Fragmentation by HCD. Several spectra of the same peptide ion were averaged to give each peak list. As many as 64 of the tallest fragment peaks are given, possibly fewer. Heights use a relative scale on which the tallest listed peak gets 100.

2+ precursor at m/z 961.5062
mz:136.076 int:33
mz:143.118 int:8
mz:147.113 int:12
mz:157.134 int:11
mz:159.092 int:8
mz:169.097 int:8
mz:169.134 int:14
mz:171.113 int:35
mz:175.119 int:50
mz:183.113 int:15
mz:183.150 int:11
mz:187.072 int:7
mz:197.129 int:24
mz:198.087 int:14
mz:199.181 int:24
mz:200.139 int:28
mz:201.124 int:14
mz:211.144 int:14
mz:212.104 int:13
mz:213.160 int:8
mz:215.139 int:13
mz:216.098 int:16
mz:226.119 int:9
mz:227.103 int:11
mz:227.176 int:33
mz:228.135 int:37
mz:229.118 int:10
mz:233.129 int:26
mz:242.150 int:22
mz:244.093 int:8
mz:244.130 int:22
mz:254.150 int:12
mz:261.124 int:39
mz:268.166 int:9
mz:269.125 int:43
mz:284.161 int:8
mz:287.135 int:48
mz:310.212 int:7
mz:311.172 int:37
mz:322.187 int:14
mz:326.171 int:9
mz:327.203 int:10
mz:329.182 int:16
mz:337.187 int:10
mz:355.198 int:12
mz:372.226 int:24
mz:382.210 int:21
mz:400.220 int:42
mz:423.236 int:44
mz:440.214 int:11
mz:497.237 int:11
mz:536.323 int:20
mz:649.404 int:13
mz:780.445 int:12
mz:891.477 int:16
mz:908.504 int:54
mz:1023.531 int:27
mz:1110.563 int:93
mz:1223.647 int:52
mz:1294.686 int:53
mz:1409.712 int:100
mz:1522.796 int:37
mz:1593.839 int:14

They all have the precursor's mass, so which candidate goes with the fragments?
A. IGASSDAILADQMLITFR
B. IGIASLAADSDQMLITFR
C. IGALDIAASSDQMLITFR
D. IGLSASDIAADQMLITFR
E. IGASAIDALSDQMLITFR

(E)
Tally of matched b and y ions: 12 for A, 10 for B, 11 for C, 9 for D and 18 for E.

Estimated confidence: 99%
Marked peaks: {"a2": 143.118, "b2": 171.113, "y1": 175.119, "int(LS-H2O)": 183.113, "int(DA)": 187.072, "int(IT-H2O)": 197.129, "int(GAS-H2O)": 198.087, "int(LI-CO)": 199.181, "int(LS)": 201.124, "int(IT)": 215.139, "int(GAS)": 216.098, "int(LI)": 227.176, "int(ID)": 229.118, "b3": 242.150, "int(DQ)": 244.093, "int(GASA)": 287.135, "b4-H2O": 311.172, "y2": 322.187, "b4": 329.182, "a5": 372.226, "b5-H2O": 382.210, "b5": 400.220, "y3": 423.236, "y4": 536.323, "y5": 649.404, "y6": 780.445, "y7-NH3": 891.477, "y7": 908.504, "y8": 1023.531, "y9": 1110.563, "y10": 1223.647, "y11": 1294.686, "y12": 1409.712, "y13": 1522.796, "y14": 1593.839}